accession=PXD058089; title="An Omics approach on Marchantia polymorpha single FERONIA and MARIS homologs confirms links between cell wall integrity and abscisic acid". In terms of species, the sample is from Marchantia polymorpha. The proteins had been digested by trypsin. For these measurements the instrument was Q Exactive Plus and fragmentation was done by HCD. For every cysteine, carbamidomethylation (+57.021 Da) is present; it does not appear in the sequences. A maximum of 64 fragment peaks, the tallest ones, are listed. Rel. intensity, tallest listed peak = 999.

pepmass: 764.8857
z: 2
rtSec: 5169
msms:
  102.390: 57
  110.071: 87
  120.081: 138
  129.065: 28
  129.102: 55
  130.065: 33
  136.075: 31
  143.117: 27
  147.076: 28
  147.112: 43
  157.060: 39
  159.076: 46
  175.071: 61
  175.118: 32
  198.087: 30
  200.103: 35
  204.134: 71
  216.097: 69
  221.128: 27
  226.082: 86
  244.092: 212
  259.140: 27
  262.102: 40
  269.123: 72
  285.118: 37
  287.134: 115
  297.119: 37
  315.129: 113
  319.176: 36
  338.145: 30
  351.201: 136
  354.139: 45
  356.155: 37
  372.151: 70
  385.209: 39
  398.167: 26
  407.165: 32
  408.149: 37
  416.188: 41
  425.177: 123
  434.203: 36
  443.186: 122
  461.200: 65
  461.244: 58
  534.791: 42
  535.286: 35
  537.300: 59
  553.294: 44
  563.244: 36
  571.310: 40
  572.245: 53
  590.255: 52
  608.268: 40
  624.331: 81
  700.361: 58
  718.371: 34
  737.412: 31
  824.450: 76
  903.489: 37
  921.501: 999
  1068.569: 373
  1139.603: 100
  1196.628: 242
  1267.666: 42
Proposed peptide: SSSAGAFPSLSSVFGK
Probability correct: 99%
Chemical formula: C68H105N17O23; Calculated mass: 1527.7569 Da; Mass error: -0.0 ppm; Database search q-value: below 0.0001; Order not shown by the fragments: S12-V13
Peak identities: 147.11 is y1; 204.13 is y2; 351.20 is y3; 537.30 is y5; 624.33 is y6; 737.41 is y7; 824.45 is y8; 921.50 is y9; 1068.57 is y10; 534.79 is y10(2+); 1139.60 is y11; 1196.63 is y12; 1267.67 is y13; 175.07 is b2; 262.10 is b3; 461.20 is b6; 608.27 is b7; 129.10 is y1-H2O; 903.49 is y9-H2O; 157.06 is b2-H2O; 244.09 is b3-H2O; 315.13 is b4-H2O; 372.15 is b5-H2O; 443.19 is b6-H2O; 590.26 is b7-H2O; 147.08 is a2; 129.07 is int(AG); 159.08 is int(SA); 198.09 is int(SAG-H2O); 200.10 is int(AGA); 216.10 is int(SAG); 287.13 is int(SAGA); 385.21 is int(PSLS); 571.31 is int(PSLSSV); 120.08 is F immonium